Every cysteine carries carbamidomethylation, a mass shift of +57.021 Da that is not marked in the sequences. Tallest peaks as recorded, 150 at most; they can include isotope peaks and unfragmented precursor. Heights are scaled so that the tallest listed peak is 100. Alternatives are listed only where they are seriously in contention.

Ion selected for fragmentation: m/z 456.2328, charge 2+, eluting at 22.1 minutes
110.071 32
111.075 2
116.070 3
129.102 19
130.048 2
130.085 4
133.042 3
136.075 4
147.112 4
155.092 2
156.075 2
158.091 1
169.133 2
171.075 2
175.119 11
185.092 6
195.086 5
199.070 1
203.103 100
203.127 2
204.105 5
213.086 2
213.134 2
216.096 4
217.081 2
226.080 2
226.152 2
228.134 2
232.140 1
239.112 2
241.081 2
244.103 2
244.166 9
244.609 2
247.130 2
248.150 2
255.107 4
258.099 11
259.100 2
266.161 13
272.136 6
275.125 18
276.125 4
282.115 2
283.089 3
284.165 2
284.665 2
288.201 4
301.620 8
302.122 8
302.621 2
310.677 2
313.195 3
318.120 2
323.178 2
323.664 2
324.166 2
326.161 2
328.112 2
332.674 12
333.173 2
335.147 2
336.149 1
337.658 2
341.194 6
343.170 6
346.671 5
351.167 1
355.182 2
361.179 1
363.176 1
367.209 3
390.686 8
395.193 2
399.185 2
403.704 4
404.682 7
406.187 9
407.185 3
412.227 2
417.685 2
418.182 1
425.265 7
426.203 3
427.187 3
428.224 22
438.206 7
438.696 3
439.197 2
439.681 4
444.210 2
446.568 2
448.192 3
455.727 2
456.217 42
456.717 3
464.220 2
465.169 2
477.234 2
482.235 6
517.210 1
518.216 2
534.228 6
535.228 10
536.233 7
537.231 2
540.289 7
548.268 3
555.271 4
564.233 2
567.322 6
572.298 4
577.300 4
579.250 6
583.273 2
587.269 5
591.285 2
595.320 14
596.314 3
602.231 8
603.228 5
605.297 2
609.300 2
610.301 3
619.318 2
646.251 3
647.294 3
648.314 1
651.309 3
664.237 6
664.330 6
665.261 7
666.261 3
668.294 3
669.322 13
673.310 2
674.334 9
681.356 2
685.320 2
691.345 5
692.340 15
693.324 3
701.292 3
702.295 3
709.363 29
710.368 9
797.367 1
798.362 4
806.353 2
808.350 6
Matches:
1. HKTDLNPS (secure)
Mods: none | Chemical formula: C38H62N12O14 | Precursor error: +0.2 ppm | Matched intensity: 32% | Source protein: creatine kinase (ckba, A0A8M6Z2B4) | Protein positions: 107-114 | Organism: Danio rerio
Assigned peaks:
110.071: imm. H
111.075: imm. H M+1
185.092: y2-H2O
203.103: y2
204.105: y2 M+1
248.150: b2-H2O
266.161: b2
346.671: b6-NH3++
355.182: b6++
367.209: b3
444.210: internal TDLN
482.235: b4
567.322: a5
595.320: b5
691.345: b6-H2O
692.340: b6-NH3
709.363: b6
710.368: b6 M+1

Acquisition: Derived from Danio rerio. Peptides were generated by digestion with trypsin. Precursors were fragmented using HCD; instrument: Orbitrap Exploris 480.